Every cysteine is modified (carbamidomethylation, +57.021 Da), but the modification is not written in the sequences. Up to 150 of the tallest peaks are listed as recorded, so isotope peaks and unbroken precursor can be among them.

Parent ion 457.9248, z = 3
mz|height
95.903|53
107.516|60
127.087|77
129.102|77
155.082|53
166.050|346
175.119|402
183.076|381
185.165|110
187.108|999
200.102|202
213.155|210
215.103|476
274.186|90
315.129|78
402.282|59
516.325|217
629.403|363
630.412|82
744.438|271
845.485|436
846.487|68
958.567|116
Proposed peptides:
1) AQDVLTDLNKVR | 0.99
Mass error: +0.6 ppm
Bonds covered: 10 of 11
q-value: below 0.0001
Precursor neutral mass: 1370.753 Da
Peak labels: 175.119 y1, 183.076 b2-NH3, 187.108 int DV-CO, 200.102 b2, 215.103 int DV, 274.186 y2, 315.129 b3, 402.282 y3, 516.325 y4, 629.403 y5, 630.412 y5 13C, 744.438 y6, 845.485 y7, 846.487 y7 13C, 958.567 y8

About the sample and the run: The enzyme used for digestion was trypsin. Mass spectrometer used: Q Exactive HF.